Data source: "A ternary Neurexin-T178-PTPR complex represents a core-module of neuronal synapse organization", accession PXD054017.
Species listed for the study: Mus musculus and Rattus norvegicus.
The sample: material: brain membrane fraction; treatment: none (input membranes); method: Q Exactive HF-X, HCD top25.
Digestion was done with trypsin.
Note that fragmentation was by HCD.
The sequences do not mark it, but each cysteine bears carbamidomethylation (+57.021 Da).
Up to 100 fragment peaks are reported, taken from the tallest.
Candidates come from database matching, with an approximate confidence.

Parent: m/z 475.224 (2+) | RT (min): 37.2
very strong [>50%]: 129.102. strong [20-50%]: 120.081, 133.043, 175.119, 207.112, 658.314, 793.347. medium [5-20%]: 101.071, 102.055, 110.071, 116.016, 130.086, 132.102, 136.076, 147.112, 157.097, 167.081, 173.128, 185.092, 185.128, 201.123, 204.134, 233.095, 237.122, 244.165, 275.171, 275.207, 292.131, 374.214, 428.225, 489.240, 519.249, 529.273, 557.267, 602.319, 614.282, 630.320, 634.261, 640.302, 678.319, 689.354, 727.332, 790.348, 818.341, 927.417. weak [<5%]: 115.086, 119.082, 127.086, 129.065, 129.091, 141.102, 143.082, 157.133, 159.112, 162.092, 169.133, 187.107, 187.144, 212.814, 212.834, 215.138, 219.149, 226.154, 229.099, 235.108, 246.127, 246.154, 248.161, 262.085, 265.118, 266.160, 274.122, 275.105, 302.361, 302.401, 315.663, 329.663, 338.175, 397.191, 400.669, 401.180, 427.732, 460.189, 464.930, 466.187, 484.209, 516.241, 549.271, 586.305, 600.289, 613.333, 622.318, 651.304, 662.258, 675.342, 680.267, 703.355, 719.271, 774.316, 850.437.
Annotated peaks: y1 +L = 132.10, y2 +C = 292.13, y5 +RET = 678.32, y6 +D = 793.35, b2 +GV = 157.10, b4 +DR = 428.23, b5 +E = 557.27, b6 +T = 658.31, b6(2+) = 329.66, b7 +C = 818.34, y2-18 = 274.12, b6-18 = 640.30, b7-18(2+) = 400.67, a2 = 129.10, a5 = 529.27, a6 = 630.32, a7 = 790.35, int. DRE = 401.18, immonium E = 102.06, immonium C(cam) = 133.04
Top hit: GVDRETCL (99%)
Monoisotopic mass: 948.4335 Da
Bonds covered: 6 of 7
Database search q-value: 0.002
Neutral mass: 948.433 Da
Order taken from the database: G1-V2